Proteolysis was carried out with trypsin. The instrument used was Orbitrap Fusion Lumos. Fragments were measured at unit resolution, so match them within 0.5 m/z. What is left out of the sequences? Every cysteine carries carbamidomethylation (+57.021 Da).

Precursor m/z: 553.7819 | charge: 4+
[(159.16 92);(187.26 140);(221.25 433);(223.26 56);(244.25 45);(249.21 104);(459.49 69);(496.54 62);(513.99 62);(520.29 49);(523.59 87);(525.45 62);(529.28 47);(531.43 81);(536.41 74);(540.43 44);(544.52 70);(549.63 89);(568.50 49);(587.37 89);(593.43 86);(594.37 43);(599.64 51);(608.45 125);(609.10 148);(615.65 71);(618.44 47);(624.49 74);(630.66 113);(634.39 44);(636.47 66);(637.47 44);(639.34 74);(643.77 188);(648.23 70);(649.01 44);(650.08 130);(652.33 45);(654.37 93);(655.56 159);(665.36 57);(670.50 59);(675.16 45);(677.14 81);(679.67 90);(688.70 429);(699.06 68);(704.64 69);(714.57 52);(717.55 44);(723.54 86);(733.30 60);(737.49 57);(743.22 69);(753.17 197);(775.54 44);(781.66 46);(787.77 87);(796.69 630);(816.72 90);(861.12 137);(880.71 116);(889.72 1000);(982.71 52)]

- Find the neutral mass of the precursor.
  2211.098 Da, calculated as (m/z − 1.00728) × 4.

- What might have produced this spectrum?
  1. TFGEGESECGIRPLFEKKK (0.99)

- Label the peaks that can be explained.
  a2: 221.25
b2: 249.21
y8²⁺: 523.59
y13³⁺: 531.43
p-H2O⁴⁺: 549.63
a6 or y15³⁺: 593.43
y10²⁺: 608.45
y17³⁺: 655.56
y5: 679.67
y11²⁺: 688.70
y12²⁺: 753.17
y13-H2O²⁺: 787.77
y13²⁺: 796.69
y14²⁺: 861.12
y15-H2O²⁺: 880.71
y7: 889.72
y17²⁺: 982.71

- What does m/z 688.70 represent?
  The identity of the m/z 688.70 peak is y11²⁺: the last 11 residues (CGIRPLFEKKK), charge 2+.